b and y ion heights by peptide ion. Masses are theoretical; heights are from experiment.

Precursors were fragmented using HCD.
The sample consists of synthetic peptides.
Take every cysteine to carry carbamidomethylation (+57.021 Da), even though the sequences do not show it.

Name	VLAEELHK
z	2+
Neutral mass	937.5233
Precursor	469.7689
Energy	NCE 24
             m/z (Th)    Relative intensity            annotation
              147.113                     9                    y1
              213.160                    98                    b2
              284.172                     8                    y2
              284.197                     8                    b3
              363.693                     9                  y6^2
              397.256                     5                    y3
              413.239                     2                    b4
              420.235                    12                  y7^2
              526.298                     6                    y4
              655.341                    16                    y5
              726.378                   100                    y6
              839.462                     8                    y7
//

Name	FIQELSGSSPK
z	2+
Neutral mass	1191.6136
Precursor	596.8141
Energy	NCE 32
             m/z (Th)    Relative intensity            annotation
              147.113                     4                    y1
              244.166                    30                    y2
              261.160                    29                    b2
              331.198                    14                    y3
              338.187                     4                  y7^2
              389.218                    15                    b3
              418.230                     5                    y4
              466.738                     7                  y9^2
              475.251                    28                    y5
              518.261                    10                    b4
              523.280                     2                 y10^2
              562.283                    64                    y6
              675.367                    46                    y7
              804.410                    62                    y8
              932.468                   100                    y9
             1045.552                     5                   y10
//

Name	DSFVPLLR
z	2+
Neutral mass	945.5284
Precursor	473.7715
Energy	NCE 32
             m/z (Th)    Relative intensity            annotation
              175.119                     5                    y1
              203.066                     5                    b2
              249.674                    10                  y4^2
              288.203                     1                    y2
              350.135                     9                    b3
              401.287                     2                    y3
              498.340                   100                    y4
              597.408                    19                    y5
              744.477                    12                    y6
//

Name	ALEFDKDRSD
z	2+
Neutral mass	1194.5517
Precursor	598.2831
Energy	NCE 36
             m/z (Th)    Relative intensity            annotation
              134.045                     2                    y1
              185.128                    83                    b2
              221.077                     4                    y2
              310.654                     8                  y5^2
              314.171                    18                    b3
              368.167                    13                  y6^2
              377.178                    43                    y3
              441.701                    38                  y7^2
              492.205                    37                    y4
              506.223                    29                  y8^2
              562.765                    22                  y9^2
              620.300                    99                    y5
              735.327                    83                    y6
              882.395                   100                    y7
             1011.438                    92                    y8
             1124.522                     3                    y9
//

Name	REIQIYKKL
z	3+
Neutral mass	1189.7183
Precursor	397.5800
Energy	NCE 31
             m/z (Th)    Relative intensity            annotation
              132.102                     7                    y1
              260.197                    58                    y2
              264.150                     9                  b4^2
              276.181                    10                  y4^2
              286.151                    61                    b2
              332.723                     5                  y5^2
              388.292                    27                    y3
              399.235                   100                    b3
              453.295                     1                  y7^2
              527.294                    89                    b4
              530.319                     5                  b8^2
              551.355                    37                    y4
              640.378                    18                    b5
              664.439                    13                    y5
              803.441                    12                    b6
              931.536                     8                    b7
//

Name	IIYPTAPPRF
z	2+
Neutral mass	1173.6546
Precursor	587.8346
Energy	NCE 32
             m/z (Th)    Relative intensity            annotation
              227.175                    41                    b2
              390.239                     3                    b3
              393.219                    49                  y7^2
              419.240                     2                    y3
              474.751                    14                  y8^2
              516.293                    33                    y4
              587.330                    23                    y5
              588.339                     5                    b5
              688.378                    32                    y6
              785.430                   100                    y7
              948.494                    36                    y8
             1061.578                     3                    y9
//

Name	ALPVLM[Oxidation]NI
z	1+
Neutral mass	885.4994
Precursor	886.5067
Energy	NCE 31
             m/z (Th)    Relative intensity            annotation
              185.128                     8                    b2
              246.145                    13                    y2
              282.181                    17                    b3
              381.250                    37                    b4
              393.180                    27                    y3
              494.334                    15                    b5
              506.264                    25                    y4
              641.369                    11                    b6
              702.385                   100                    y6
//

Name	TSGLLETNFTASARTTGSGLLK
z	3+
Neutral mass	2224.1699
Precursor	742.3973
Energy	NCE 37
             m/z (Th)    Relative intensity            annotation
              147.113                   100                    y1
              187.144                     9                  y3^2
              189.087                    48                    b2
              246.108                    78                    b3
              260.197                    57                    y2
              359.193                    17                    b4
              430.302                    11                    y4
              517.334                    11                    y5
              581.333                    12                 y12^2
              631.857                    32                 y13^2
              705.391                    20                 y14^2
              762.412                    31                 y15^2
              812.936                    46                 y16^2
              877.458                    43                 y17^2
              934.000                    42                 y18^2
             1003.589                    15                   y10
             1090.621                    32                   y11
             1161.659                    42                   y12
             1262.706                    58                   y13
             1409.775                    29                   y14
             1523.818                    15                   y15
//

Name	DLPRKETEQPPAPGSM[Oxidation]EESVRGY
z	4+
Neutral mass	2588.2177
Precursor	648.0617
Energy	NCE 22
             m/z (Th)    Relative intensity            annotation
              182.081                     3                    y1
              229.118                     1                    b2
              239.103                     6                    y2
              291.156                     1                  y5^2
              355.677                     1                  y6^2
              395.204                    11                    y3
              420.198                     4                  y7^2
              493.716                    19                  y8^2
              494.272                     8                    y4
              506.263                     2                 b14^3
              535.274                     3                 b15^3
              537.232                     8                  y9^2
              549.283                     9                  b9^2
              581.304                    44                    y5
              584.286                     6                 b16^3
              597.809                     2                 b10^2
              614.269                    28                 y11^2
              627.300                    20                 b17^3
              646.336                     1                 b11^2
              670.314                     9                 b18^3
              681.854                   100                 b12^2
              699.325                     3                 b19^3
              710.347                    30                    y6
              730.381                     1                 b13^2
              746.840                     2                 y14^2
              758.891                    28                 b14^2
              784.381                    11                 b21^3
              802.407                    32                 b15^2
              803.389                    10                 b22^3
              839.389                    29                    y7
              875.925                    17                 b16^2
              940.446                     7                 b17^2
              986.425                     2                    y8
             1097.559                     2                    b9
             1130.478                     2                   y10
//

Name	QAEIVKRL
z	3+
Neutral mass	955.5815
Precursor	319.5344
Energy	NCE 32
             m/z (Th)    Relative intensity            annotation
              132.102                    17                    y1
              200.103                     6                    b2
              258.187                     7                  y4^2
              288.203                    21                    y2
              314.729                     9                  y5^2
              379.250                     6                  y6^2
              414.769                    13                  y7^2
              416.298                    96                    y3
              515.366                   100                    y4
              628.450                    45                    y5
              757.493                     9                    y6
//

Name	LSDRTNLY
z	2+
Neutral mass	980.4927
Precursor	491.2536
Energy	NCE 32
             m/z (Th)    Relative intensity            annotation
              182.081                    53                    y1
              201.123                     8                    b2
              295.165                     7                    y2
              344.175                     4                  b6^2
              400.717                     2                  b7^2
              472.251                     5                    b4
              573.299                     4                    b5
              666.357                     8                    y5
              687.342                   100                    b6
              781.384                    26                    y6
              800.426                    34                    b7
              868.416                    61                    y7
//

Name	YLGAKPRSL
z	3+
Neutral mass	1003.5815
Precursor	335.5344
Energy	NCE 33
             m/z (Th)    Relative intensity            annotation
              132.102                     4                    y1
              219.134                     1                    y2
              236.648                     2                  y4^2
              277.155                     2                    b2
              300.695                     5                  y5^2
              334.176                     1                    b3
              336.214                     1                  y6^2
              364.724                    18                  y7^2
              375.235                     3                    y3
              421.266                     4                  y8^2
              472.288                   100                    y4
              600.383                    15                    y5
              671.420                     7                    y6
              728.441                    17                    y7
//

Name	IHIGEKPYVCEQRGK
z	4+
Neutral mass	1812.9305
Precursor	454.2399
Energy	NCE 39
             m/z (Th)    Relative intensity            annotation
              147.113                    21                    y1
              204.134                     7                    y2
              244.651                     3                  y4^2
              251.150                   100                    b2
              360.235                     7                    y3
              364.234                    14                    b3
              379.522                     4                  y9^3
              389.187                    14                  y6^2
              421.256                     4                    b4
              438.721                    16                  y7^2
              484.242                     2                 y12^3
              488.294                    31                    y4
              520.253                    12                  y8^2
              550.298                     5                    b5
              567.623                     2                 y14^3
              568.779                    29                  y9^2
              617.337                    23                    y5
              632.827                     5                 y10^2
              725.859                     3                 y12^2
              777.367                    68                    y6
              876.436                    30                    y7
             1039.499                    18                    y8
             1136.552                    29                    y9
//

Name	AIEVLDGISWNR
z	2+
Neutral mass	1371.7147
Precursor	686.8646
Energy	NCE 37
             m/z (Th)    Relative intensity            annotation
              175.119                    15                    y1
              185.128                    77                    b2
              289.162                     6                    y2
              314.171                    59                    b3
              413.239                    11                    b4
              475.241                     9                    y3
              562.273                    37                    y4
              675.357                     7                    y5
              732.379                   100                    y6
              847.406                    60                    y7
              960.490                    61                    y8
             1059.558                    27                    y9
             1188.601                    22                   y10
//